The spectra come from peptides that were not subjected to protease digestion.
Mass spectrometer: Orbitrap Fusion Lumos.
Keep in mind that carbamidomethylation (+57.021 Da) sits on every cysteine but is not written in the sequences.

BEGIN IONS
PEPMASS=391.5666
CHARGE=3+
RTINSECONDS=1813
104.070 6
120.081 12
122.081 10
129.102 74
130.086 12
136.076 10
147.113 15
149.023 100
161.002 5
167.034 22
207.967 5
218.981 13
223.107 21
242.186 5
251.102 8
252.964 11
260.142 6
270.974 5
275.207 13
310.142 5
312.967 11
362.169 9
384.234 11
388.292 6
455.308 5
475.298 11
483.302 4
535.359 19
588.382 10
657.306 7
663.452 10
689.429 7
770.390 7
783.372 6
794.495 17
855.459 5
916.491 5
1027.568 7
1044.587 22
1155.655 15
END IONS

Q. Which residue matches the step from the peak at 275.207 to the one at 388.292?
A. The peaks are 113.085 apart, matching leucine or isoleucine (L/I) with residue mass 113.084.

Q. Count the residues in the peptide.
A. It contains 9 residues.

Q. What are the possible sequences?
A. {"KSYMKFLKK": "high, 99%"}

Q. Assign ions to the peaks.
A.
120.08	immonium F
129.10	y1-H2O
130.09	y1-NH3
136.08	immonium Y
147.11	y1
275.21	y2
362.17	b3-NH3
388.29	y3
535.36	y4
663.45	y5
794.50	y6
1027.57	y8-NH3
1044.59	y8

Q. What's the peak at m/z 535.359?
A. m/z 535.359, ion y4, the last 4 residues (FLKK), charge 1+.